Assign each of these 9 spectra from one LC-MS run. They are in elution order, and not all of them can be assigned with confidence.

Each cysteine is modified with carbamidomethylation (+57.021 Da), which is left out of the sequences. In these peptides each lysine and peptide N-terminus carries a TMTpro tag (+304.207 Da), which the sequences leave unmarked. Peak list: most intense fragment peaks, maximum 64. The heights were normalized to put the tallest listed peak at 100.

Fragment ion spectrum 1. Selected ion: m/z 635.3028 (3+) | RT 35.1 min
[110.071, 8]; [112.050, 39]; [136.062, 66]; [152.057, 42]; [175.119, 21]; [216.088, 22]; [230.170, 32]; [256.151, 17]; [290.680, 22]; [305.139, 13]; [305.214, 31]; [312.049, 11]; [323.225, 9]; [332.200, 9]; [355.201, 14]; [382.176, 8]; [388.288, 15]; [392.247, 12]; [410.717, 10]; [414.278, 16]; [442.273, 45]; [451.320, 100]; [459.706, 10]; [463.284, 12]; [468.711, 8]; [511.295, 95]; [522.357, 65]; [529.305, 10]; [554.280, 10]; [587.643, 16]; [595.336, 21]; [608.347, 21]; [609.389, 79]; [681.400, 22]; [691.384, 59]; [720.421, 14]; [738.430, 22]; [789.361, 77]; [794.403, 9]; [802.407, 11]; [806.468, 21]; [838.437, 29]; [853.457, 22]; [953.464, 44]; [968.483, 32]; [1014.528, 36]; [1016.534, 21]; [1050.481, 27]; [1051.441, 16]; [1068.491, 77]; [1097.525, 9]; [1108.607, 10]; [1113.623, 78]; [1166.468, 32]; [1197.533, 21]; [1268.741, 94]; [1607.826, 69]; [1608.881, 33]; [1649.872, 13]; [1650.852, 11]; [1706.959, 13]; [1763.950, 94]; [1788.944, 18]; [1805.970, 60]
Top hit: HS(ph)PTEDDESAK
Conf.: 98%
Next best: none in contention
Labelled peaks:
- 451.320: y1
- 511.295: b2-H3PO4
- 609.389: y3
- 789.361: b4-H2O
- 1068.491: b7-H3PO4
- 522.357: y2
- 442.273: b1
- 953.464: b6-H3PO4
- 1166.468: b7
- 968.483: y6
- 305.214: tag ion
- 838.437: b5-H3PO4
- 853.457: y5
- 738.430: y4
- 608.347: b3-H3PO4
- 1197.533: b8-H3PO4
- 256.151: b2-H3PO4++
- 414.278: a1
- 1051.441: b6
- 355.201: b4-H3PO4++
- 720.421: y4-H2O
- 305.139: b2++
- 459.706: b5-H2O++
- 1097.525: y7
- 468.711: b5++
- 110.071: H immonium

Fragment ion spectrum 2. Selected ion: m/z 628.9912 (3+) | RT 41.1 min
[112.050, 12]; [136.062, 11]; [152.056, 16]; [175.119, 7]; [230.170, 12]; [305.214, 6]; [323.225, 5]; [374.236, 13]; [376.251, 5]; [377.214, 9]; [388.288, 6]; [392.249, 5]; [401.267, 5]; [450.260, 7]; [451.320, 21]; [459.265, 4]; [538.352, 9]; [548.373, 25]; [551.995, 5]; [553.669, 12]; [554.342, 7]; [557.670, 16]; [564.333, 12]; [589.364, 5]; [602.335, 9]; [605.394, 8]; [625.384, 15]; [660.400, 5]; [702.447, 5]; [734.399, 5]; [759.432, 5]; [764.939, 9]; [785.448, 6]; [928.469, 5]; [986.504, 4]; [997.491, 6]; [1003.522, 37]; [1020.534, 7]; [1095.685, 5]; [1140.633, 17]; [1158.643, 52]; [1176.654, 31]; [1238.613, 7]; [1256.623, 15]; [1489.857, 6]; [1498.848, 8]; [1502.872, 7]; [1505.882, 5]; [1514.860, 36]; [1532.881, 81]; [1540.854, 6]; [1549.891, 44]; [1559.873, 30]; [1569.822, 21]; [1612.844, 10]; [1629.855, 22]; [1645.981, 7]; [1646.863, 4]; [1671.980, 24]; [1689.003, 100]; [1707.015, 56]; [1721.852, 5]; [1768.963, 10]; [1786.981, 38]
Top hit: RGSRS(ph)S(ph)IEPK
Conf.: 45%
Next best: RGS(ph)RSS(ph)IEPK, 30%; RGS(ph)RS(ph)SIEPK, 15%
Positional isomers that this scan does not fully resolve.
Labelled peaks for the first candidate:
- 548.373: y2
- 451.320: y1
- 305.214: tag ion
- 997.491: b6-H3PO4
- 660.400: y3-NH3
- 928.469: b5

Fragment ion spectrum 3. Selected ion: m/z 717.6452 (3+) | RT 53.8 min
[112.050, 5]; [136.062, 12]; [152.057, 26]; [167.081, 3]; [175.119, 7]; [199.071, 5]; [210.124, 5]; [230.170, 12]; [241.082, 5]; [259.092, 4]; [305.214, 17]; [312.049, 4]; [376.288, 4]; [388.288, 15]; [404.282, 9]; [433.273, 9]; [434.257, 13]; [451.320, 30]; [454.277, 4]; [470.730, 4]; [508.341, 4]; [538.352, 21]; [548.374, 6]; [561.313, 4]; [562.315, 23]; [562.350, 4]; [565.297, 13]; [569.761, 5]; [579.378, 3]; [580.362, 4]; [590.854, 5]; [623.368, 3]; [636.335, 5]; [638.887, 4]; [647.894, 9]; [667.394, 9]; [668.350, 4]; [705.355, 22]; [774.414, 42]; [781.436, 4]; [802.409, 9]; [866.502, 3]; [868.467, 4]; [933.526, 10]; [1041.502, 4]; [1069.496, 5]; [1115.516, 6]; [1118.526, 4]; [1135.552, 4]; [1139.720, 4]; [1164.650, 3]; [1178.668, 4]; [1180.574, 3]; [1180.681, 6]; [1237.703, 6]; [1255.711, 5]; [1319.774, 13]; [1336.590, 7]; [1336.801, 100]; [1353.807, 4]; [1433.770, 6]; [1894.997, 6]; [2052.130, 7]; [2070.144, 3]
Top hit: EMAS(ph)PSS(ph)ESNESK
Conf.: 50%
Next best: EMAS(ph)PS(ph)SESNESK, 45%
Positional isomers that this scan does not fully resolve.
Labelled peaks for the first candidate:
- 451.320: y1
- 705.355: b4-H3PO4
- 538.352: y2
- 305.214: tag ion
- 565.297: b2
- 434.257: b1
- 802.409: b5-H3PO4
- 667.394: y3
- 636.335: b3
- 868.467: y5
- 781.436: y4

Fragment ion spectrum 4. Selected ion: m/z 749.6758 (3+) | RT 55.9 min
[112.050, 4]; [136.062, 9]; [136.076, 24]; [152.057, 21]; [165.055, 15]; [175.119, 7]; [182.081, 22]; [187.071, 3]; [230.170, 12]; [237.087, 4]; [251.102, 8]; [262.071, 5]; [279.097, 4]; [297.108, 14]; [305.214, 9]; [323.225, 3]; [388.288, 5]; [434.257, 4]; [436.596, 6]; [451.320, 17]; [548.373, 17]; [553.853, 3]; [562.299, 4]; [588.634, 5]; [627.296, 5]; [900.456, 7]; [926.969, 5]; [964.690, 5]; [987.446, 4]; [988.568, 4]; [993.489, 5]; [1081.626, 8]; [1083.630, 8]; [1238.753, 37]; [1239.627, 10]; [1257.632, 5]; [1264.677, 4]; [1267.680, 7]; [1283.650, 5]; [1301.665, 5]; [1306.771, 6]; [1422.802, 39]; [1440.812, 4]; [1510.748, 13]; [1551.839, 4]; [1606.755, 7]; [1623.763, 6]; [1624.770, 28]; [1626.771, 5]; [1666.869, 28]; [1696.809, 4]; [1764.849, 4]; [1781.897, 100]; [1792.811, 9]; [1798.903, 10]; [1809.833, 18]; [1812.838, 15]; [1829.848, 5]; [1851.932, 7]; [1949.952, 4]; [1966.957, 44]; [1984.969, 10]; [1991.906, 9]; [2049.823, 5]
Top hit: RKVMDS(ph)DEDDADY
Conf.: 98%
Next best: none in contention
Labelled peaks:
- 1781.897: b10-H3PO4
- 1422.802: b7-H3PO4
- 1238.753: b5
- 1666.869: b9-H3PO4
- 136.076: Y immonium
- 182.081: y1
- 297.108: y2
- 305.214: tag ion
- 964.690: a3
- 926.969: b11-H3PO4++
- 1551.839: b8-H3PO4
- 1764.849: b9
- 279.097: y2-H2O
- 553.853: b4-NH3++

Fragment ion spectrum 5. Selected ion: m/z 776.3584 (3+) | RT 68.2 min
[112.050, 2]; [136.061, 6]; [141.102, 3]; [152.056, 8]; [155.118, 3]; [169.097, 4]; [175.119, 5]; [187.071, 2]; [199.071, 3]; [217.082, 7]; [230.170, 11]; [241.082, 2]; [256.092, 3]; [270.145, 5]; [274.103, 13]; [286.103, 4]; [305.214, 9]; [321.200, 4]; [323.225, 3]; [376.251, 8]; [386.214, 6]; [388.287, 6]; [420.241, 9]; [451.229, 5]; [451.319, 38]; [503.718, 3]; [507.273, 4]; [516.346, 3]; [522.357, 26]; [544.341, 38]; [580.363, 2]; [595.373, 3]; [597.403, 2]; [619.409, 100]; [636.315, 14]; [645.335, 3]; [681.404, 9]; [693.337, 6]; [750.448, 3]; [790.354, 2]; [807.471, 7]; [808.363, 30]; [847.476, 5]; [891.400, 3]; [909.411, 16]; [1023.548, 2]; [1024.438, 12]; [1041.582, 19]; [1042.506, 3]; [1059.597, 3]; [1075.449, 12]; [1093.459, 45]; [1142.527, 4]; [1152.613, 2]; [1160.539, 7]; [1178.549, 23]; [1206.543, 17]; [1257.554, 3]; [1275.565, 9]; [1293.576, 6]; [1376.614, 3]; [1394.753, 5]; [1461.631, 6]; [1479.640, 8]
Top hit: DSEGDTDS(ph)ISEGMPAK
Conf.: 98%
Next best: none in contention
Labelled peaks:
- 619.409: y3
- 1093.459: b8-H3PO4
- 451.319: y1
- 808.363: b5
- 522.357: y2
- 1206.543: b9-H3PO4
- 909.411: b6
- 636.315: b3
- 274.103: int SEG
- 1024.438: b7
- 305.214: tag ion
- 420.241: b1
- 1479.640: b12-H3PO4
- 807.471: y5
- 217.082: int SE
- 1293.576: b10-H3PO4
- 693.337: b4
- 169.097: int PA
- 507.273: b2
- 141.102: int PA-CO
- 199.071: int SE-H2O
- 256.092: int SEG-H2O
- 750.448: y4
- 891.400: b6-H2O
- 1023.548: y7
- 790.354: b5-H2O
- 187.071: int EG

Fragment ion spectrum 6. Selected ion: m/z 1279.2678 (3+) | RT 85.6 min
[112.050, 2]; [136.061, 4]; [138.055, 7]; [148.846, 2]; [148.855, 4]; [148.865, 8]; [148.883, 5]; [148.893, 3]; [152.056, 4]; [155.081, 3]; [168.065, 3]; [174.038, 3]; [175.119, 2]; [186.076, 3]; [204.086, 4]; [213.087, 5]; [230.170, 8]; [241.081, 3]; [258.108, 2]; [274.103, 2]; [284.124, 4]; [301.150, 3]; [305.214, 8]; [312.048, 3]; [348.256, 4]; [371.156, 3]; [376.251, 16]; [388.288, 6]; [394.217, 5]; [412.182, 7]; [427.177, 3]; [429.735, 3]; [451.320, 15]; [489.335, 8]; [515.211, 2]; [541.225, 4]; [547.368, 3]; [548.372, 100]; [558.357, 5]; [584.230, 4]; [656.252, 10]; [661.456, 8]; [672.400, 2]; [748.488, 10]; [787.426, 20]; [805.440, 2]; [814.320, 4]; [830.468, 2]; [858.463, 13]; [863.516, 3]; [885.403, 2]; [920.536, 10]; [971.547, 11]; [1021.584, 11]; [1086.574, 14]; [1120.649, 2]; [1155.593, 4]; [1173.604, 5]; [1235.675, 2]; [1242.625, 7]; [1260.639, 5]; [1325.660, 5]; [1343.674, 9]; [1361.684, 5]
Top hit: AIS(ph)NDALDSSTPGSEGSSPDAQEDVTGDSLPK
Conf.: 99%
Next best: none in contention
Labelled peaks:
- 548.372: y2
- 787.426: b5-H3PO4
- 376.251: b1
- 451.320: y1
- 1086.574: b8-H3PO4
- 858.463: b6-H3PO4
- 1021.584: y7
- 971.547: b7-H3PO4
- 748.488: y4
- 656.252: int PDAQED
- 920.536: y6
- 661.456: y3
- 305.214: tag ion
- 489.335: b2
- 412.182: int PDAQ
- 213.087: int PD
- 1361.684: b11-H3PO4
- 1260.639: b10-H3PO4
- 558.357: b3-H3PO4
- 1173.604: b9-H3PO4
- 541.225: int PDAQE
- 284.124: int PDA
- 348.256: a1
- 371.156: int PGSE
- 863.516: y5
- 155.081: int PG
- 885.403: b5
- 672.400: b4-H3PO4
- 258.108: int QE
- 1235.675: y9
- 1120.649: y8
- 274.103: int GSE
- 515.211: int PGSEGS

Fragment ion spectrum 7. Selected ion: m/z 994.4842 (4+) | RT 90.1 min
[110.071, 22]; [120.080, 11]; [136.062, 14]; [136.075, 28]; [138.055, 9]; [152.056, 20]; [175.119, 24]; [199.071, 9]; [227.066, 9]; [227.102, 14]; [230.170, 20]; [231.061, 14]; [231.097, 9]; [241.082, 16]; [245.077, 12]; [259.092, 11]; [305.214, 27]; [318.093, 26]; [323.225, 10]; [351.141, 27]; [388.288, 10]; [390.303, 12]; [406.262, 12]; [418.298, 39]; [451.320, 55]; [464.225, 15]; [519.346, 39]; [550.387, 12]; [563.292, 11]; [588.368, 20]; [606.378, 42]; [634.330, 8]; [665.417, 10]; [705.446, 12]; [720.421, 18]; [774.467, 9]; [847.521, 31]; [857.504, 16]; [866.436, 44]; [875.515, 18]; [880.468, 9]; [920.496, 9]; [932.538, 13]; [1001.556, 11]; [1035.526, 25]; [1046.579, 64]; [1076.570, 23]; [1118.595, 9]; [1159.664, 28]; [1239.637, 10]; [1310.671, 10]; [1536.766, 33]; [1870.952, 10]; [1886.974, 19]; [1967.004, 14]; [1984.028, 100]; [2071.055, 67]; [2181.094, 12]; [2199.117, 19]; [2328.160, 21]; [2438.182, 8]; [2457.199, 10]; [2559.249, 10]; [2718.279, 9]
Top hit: ITSVS(ph)TGNLCTEEQSPPPRPEAYPIPTQTYTR
Conf.: 75%
Next best: ITSVST(ph)GNLCTEEQSPPPRPEAYPIPTQTYTR, 25%
Positional isomers that this scan does not fully resolve.
Labelled peaks for the first candidate:
- 1984.028: y17
- 2071.055: y18
- 1046.579: b8-H3PO4
- 866.436: y7
- 606.378: b3
- 418.298: b1
- 519.346: b2
- 1536.766: y13
- 1159.664: b9-H3PO4
- 136.075: Y immonium
- 305.214: tag ion
- 175.119: y1
- 1076.570: y9
- 2328.160: y20
- 588.368: b3-H2O
- 2199.117: y19
- 1886.974: y16
- 875.515: b6-H3PO4
- 241.082: int EE-H2O
- 1967.004: y17-NH3
- 227.102: int PE
- 932.538: b7-H3PO4
- 705.446: b4
- 2181.094: y19-H2O
- 390.303: a1
- 259.092: int EE
- 1239.637: y10
- 1310.671: y11
- 2457.199: y21
- 2718.279: y23
- 231.097: int TE
- 774.467: b5-H3PO4

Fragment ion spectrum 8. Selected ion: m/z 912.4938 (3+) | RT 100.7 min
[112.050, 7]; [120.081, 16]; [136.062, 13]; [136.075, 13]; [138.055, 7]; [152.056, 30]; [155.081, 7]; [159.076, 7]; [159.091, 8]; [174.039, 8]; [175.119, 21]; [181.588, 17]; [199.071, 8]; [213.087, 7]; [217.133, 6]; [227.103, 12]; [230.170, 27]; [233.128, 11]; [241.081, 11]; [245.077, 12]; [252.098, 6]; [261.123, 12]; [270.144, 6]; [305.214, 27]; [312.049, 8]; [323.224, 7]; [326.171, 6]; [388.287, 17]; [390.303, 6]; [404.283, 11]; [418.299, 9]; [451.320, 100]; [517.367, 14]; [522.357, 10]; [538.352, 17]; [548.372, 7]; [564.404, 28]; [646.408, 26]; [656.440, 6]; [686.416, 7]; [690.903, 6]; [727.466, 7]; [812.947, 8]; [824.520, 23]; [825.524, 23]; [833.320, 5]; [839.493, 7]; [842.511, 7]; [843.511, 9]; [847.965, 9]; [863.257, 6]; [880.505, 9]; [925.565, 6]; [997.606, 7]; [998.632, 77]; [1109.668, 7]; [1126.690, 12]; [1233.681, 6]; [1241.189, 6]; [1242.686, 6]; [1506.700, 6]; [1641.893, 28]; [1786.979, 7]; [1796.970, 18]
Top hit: VIRPLDQPS(ph)SFDATPYIK
Conf.: 50%
Next best: VIRPLDQPSS(ph)FDATPYIK, 45%
Positional isomers that this scan does not fully resolve.
Labelled peaks for the first candidate:
- 451.320: y1
- 998.632: b6
- 564.404: y2
- 1641.893: b12-H3PO4
- 305.214: tag ion
- 825.524: y4 13C
- 824.520: y4
- 120.081: F immonium
- 517.367: b2
- 136.075: Y immonium
- 1126.690: b7
- 404.283: b1
- 727.466: y3
- 1109.668: b7-NH3
- 270.144: int ATP
- 925.565: y5
- 326.171: int PLD
- 656.440: b3-NH3

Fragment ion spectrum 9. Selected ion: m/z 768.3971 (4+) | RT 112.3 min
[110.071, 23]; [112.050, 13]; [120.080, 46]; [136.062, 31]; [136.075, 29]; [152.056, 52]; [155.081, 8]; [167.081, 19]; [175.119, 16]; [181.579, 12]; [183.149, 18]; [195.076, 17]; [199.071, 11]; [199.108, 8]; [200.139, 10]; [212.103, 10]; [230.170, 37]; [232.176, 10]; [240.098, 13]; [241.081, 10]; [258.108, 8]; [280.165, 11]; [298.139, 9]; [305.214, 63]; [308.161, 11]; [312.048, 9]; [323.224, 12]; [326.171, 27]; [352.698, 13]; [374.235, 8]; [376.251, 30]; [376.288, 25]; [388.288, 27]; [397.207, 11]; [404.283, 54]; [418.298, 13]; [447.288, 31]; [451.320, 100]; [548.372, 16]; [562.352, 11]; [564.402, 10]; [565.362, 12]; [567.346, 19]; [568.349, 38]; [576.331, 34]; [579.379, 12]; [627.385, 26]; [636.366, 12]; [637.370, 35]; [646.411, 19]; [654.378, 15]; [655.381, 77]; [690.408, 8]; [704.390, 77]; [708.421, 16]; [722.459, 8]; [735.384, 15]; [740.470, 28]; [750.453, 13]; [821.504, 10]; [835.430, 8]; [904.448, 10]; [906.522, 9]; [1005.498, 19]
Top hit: AAEQMS(ph)TLPIDAPSPLENLEQK
Conf.: 75%
Next best: AAEQMST(ph)LPIDAPSPLENLEQK, 10%; AAEQMSTLPIDAPS(ph)PLENLEQK, 10%
Positional isomers that this scan does not fully resolve.
Labelled peaks for the first candidate:
- 451.320: y1
- 704.390: b4
- 305.214: tag ion
- 576.331: b3
- 447.288: b2
- 376.251: b1
- 326.171: int PID
- 1005.498: b7-H3PO4
- 708.421: y3
- 579.379: y2
- 562.352: y2-NH3
- 397.207: int PIDA
- 904.448: b6-H3PO4
- 821.504: y4
- 835.430: b5
- 690.408: y3-H2O

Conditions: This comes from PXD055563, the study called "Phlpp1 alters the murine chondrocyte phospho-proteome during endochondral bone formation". organism=Mus musculus. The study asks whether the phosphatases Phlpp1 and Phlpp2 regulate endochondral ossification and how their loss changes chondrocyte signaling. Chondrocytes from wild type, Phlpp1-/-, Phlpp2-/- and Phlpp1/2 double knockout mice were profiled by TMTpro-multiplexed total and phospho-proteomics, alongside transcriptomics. Sample conditions: material: chondrocytes; extract: phosphopeptide enriched (Fe-NTA); fraction: 06. Cleavage enzyme: trypsin. Instrument used: Orbitrap Fusion Lumos.